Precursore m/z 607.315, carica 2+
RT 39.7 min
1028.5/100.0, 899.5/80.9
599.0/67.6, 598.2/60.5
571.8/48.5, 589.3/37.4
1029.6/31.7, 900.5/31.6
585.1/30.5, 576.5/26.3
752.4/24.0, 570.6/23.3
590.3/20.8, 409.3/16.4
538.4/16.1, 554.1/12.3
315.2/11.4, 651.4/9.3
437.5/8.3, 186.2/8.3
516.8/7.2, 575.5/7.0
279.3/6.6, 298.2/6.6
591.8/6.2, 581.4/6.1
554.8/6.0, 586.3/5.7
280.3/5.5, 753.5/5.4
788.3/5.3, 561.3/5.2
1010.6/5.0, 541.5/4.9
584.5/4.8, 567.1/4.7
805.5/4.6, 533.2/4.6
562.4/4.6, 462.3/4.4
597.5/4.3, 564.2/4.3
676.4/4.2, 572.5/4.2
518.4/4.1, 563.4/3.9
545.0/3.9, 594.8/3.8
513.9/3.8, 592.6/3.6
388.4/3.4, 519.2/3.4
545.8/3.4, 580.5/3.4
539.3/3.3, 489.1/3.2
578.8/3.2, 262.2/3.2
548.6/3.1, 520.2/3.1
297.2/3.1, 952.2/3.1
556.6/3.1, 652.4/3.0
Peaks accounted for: 186.2 (b1) | 262.2 (y2) | 297.2 (b2-H2O) | 298.2 (b2-NH3) | 315.2 (b2) | 409.3 (y3) | 462.3 (b3) | 538.4 (y4) | 539.3 (y4+i) | 598.2 (parent-H2O(2+)) | 651.4 (y5) | 652.4 (y5+i) | 676.4 (b5) | 752.4 (y6) | 753.5 (y6+i) | 805.5 (b6) | 899.5 (y7) | 900.5 (y7+i) | 1010.6 (y8-H2O) | 1028.5 (y8) | 1029.6 (y8+i)
What it could be:
1. (+57.02)-KEFTLEFSR [0.55]
2. K(+57.02)EFTLEFSR [0.35]
Neutral mass: 1212.615 Da

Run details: The biological material was derived from Mus musculus. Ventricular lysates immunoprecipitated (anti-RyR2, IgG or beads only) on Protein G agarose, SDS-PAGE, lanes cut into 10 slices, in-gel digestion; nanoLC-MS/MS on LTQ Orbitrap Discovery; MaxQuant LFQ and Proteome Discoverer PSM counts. Sample details: material: heart ventricle lysate; treatment: anti-RyR2 antibody. Proteolytic enzyme: trypsin. Instrument: LTQ Orbitrap Discovery; fragmentation: CID. Low-resolution MS/MS; allow 0.5 m/z on fragment masses.